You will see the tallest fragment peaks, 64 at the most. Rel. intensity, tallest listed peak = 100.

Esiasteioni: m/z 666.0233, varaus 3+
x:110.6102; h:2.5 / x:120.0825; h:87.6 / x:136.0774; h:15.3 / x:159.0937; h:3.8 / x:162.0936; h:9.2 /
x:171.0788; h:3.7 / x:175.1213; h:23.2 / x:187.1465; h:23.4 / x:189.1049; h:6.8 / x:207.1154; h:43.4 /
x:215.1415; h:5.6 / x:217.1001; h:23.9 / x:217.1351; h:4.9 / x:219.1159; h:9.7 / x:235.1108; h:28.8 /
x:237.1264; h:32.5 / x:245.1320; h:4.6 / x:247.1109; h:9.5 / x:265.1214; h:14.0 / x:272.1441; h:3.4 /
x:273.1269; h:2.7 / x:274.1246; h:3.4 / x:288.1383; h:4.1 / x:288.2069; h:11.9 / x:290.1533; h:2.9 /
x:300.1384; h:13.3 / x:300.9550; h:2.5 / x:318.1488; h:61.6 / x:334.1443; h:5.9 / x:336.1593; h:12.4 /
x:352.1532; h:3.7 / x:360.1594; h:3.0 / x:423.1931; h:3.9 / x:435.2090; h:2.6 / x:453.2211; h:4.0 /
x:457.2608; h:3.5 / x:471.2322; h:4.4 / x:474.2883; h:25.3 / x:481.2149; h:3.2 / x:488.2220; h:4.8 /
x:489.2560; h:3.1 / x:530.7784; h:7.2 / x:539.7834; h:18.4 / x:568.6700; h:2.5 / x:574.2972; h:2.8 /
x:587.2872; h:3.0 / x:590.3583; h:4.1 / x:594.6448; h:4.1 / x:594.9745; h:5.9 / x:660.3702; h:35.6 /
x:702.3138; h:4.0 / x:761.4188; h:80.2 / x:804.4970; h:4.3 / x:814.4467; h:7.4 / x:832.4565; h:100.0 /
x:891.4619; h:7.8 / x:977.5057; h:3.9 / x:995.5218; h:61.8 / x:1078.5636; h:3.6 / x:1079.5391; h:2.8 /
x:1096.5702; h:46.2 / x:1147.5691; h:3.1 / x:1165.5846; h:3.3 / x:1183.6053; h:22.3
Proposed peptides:
#1 TLPFDQVDFETLSDKLK 30%
Neutral mass: 1995.048 Da
Matched peaks: 590.36 [y5]; 804.50 [y7]; 891.46 [y15 2+]; 594.64 [y15 3+]; 215.14 [b2]; 574.30 [b5]; 187.15 [a2]; 120.08 [F immonium]; 594.97 [y15 3+ iso1]

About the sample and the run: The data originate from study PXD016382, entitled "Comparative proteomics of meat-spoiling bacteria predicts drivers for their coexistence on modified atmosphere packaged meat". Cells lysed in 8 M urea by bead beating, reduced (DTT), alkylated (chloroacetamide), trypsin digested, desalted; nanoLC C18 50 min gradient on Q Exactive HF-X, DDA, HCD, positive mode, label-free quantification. Proteolytic enzyme: trypsin. Mass spectrometer: Q Exactive HF-X. Fragmentation method: HCD.